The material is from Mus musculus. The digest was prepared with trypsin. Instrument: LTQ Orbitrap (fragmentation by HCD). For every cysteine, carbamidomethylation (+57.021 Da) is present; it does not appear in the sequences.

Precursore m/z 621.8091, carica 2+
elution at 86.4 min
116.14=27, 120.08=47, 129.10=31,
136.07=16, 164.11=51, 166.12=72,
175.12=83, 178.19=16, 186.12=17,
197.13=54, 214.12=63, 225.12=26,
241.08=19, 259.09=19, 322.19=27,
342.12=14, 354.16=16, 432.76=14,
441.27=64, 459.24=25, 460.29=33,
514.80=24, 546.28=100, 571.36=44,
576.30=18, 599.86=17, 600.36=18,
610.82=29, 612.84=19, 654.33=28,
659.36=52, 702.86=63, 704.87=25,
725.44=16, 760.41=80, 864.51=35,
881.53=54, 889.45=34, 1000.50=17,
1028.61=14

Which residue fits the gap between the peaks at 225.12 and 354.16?
The residue mass of glutamate (E) is 129.04, which matches the gap of 129.04.

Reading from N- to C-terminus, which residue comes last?
Arginine, i.e. R.

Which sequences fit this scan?
* (pyro)-QIEETLSHFR (prob. 99%)

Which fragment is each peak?
immonium F at 120.08, y1+ at 175.12, a2+ at 197.13, b2+ at 225.12, y2+ at 322.19, b3+ at 354.16, y3+ at 459.24, y4+ at 546.28, y5+ at 659.36, y6+ at 760.41, y7+ at 889.45

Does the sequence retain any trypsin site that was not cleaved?
Count: 0.

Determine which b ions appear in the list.
b2 and b3.

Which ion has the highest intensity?
The peak at m/z 546.28 comes from y4+, that is, the last 4 residues (SHFR), charge 1+.